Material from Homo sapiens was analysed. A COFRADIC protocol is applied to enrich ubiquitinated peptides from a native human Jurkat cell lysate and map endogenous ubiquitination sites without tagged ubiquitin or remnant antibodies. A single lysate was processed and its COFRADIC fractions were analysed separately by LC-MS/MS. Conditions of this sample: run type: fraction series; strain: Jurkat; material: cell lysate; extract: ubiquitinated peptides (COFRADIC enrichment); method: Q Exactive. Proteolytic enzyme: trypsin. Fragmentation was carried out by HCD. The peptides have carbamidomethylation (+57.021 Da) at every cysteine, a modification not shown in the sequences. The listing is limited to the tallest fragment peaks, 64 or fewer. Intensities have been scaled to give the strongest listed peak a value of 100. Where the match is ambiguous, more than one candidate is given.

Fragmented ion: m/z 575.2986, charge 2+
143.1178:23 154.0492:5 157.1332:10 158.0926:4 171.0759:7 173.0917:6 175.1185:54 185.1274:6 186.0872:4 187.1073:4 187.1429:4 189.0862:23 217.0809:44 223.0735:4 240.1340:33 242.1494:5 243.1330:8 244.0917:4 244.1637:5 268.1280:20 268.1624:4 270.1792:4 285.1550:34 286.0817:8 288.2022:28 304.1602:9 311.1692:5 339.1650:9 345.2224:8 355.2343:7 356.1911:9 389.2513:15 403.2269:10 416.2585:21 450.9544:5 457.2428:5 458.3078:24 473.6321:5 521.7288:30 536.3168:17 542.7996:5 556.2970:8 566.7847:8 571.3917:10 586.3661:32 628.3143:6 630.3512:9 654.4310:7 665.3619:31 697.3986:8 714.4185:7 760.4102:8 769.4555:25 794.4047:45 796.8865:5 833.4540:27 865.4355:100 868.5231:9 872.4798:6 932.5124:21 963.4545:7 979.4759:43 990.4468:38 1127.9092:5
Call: [Acetyl]-KNAEEFTLR
Confidence: high
Mods: acetylation on the N-terminus; Elemental formula: C50H80N14O17; Calculated monoisotopic mass: 1148.5826 Da; Protein match: Ubiquitin/ISG15-conjugating enzyme E2 L6 (UBE2L6, O14933); Position in protein: 138-146
Labelled peaks:
| m/z | ion |
|---|---|
| 143.1178 | a1 |
| 158.0926 | y1-NH3 |
| 175.1185 | y1 |
| 186.0872 | internal NA |
| 268.1280 | b2-NH3 |
| 285.1550 | b2 |
| 288.2022 | y2 |
| 339.1650 | b3-NH3 |
| 356.1911 | b3 |
| 389.2513 | y3 |
| 536.3168 | y4 |
| 566.7847 | precursor-NH3 2+ |
| 665.3619 | y5 |
| 794.4047 | y6 |
| 865.4355 | y7 |
| 979.4759 | y8 |